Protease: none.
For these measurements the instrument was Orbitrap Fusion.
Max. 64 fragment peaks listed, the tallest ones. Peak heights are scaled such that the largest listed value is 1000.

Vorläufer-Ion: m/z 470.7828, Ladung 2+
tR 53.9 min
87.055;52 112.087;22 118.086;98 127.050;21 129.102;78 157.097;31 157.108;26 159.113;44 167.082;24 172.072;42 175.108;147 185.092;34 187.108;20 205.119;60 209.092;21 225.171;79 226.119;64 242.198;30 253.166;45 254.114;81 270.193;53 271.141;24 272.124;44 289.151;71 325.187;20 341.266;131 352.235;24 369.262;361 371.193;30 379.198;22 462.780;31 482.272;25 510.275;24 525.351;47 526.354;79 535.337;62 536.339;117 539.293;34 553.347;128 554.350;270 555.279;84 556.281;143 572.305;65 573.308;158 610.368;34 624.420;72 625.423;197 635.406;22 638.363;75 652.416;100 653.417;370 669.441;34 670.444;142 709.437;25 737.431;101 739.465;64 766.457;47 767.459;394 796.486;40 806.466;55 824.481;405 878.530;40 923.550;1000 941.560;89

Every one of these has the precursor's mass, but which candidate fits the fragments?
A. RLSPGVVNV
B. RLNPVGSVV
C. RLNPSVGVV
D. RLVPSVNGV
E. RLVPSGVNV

Candidate D: RLVPSVNGV. The b and y ions that match come to 4 for A, 2 for B, 2 for C, 9 for D and 7 for E.

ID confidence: 99%
Assigned peaks: {"immonium N": 87.055, "immonium R-NH3": 112.087, "y1+": 118.086, "y2-H2O+": 157.097, "y2+": 175.108, "a2+": 242.198, "b2-NH3+": 253.166, "b2+": 270.193, "y3-H2O+": 271.141, "y3-NH3+": 272.124, "y3+": 289.151, "a3+": 341.266, "b3-NH3+": 352.235, "b3+": 369.262, "y4-NH3+": 371.193, "a5+": 525.351, "b5-H2O+": 535.337, "b5+": 553.347, "y6-NH3+": 555.279, "y6+": 572.305, "a6+": 624.420, "b6+": 652.416, "b7+": 766.457}
Probable second peptide in the scan: RIPDGVVSV, 2+, precursor 471.27. Ions: y2+ 205.119, b4+ 482.272, b5+ 539.293, b6+ 638.363, b7+ 737.431